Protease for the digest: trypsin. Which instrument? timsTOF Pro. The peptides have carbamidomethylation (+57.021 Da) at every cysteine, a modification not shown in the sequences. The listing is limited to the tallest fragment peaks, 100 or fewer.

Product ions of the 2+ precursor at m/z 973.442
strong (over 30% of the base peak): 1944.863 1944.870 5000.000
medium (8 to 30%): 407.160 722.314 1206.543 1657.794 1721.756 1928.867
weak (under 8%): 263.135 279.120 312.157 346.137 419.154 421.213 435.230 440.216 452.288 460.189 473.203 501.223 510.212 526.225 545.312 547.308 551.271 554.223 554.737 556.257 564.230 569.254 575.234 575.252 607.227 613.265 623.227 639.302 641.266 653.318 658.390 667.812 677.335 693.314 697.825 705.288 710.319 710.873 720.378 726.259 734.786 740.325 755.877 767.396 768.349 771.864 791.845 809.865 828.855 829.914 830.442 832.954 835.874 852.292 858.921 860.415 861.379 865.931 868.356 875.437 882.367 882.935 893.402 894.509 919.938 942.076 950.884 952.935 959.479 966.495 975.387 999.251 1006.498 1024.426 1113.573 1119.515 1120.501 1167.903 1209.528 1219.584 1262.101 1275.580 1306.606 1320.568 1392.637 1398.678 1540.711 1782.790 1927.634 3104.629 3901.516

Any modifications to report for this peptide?
No, nothing to report.

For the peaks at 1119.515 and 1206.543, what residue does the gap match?
With a residue mass of 87.032, serine (S) matches the gap of 87.028.

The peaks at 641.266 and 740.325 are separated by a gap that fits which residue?
The residue matching the gap of 99.059 is valine (V), residue mass 99.068.

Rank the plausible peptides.
YNEFSVSCEGDIEQLR [secure]

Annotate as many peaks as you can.
y10: 1206.543
b3: 407.160
b6-H2O: 722.314
y4: 545.312
y7: 830.442
y12: 1392.637
b4: 554.223
y11²⁺: 653.318
y9: 1119.515
y15: 1782.790
y8: 959.479
y5: 658.390
a5: 613.265
b6: 740.325
b5: 641.266

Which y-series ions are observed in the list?
y4, y5, y7, y8, y9, y10, y11, y12 and y15.

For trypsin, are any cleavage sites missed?
None were missed.

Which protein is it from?
Uncharacterized protein (XAT740_LOCUS23389, A0A814W1T8, Adineta ricciae), residues 1849 to 1864 (other genes whose proteins hold it: 7).